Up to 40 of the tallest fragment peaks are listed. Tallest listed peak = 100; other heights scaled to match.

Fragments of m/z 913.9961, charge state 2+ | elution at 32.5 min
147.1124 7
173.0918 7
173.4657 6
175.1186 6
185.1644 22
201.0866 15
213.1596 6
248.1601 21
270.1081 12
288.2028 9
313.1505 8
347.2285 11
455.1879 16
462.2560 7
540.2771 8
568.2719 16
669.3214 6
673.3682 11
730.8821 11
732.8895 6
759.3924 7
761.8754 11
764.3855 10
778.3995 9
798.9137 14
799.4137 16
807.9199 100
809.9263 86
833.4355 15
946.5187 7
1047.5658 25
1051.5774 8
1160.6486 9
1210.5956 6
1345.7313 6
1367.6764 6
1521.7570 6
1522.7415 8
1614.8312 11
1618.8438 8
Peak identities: y1 (147.11), a2 (185.16), b2 (213.16), y2 (248.16), int(PGD) (270.11), y3 (347.23), int(PGDGQ) (455.19), y4 (462.26), int(PGDGQI) (568.27), y12^2+ (673.37), y13^2+ (730.88), y14^2+ (759.39), y15-H2O^2+ (798.91), y15-NH3^2+ (799.41), y15^2+ (807.92), y7 (833.44), y8 (946.52), y9 (1047.57), y10 (1160.65), y12 (1345.73), y15 (1614.83)
Best hit: LVPGDGQITINKEDVTK
Estimated probability: 99%
Modifications: none
Calculated monoisotopic mass: 1825.9785 Da
Precursor neutral mass: 1825.978 Da
Order taken from the database: L1-V2, G6-Q7, N11-E13

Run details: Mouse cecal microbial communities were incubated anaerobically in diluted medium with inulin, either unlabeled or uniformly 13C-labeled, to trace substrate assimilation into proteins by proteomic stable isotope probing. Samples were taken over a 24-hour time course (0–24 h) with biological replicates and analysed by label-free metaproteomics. Cecal microbial cells incubated anaerobically at 37 °C in 10-fold diluted Gifu medium with 4 g/l inulin or U-13C-inulin; proteins trypsin-digested; label-free DDA LC-MS/MS on Orbitrap Fusion. The sample was digested using trypsin. Instrument and fragmentation method: Orbitrap Fusion, HCD.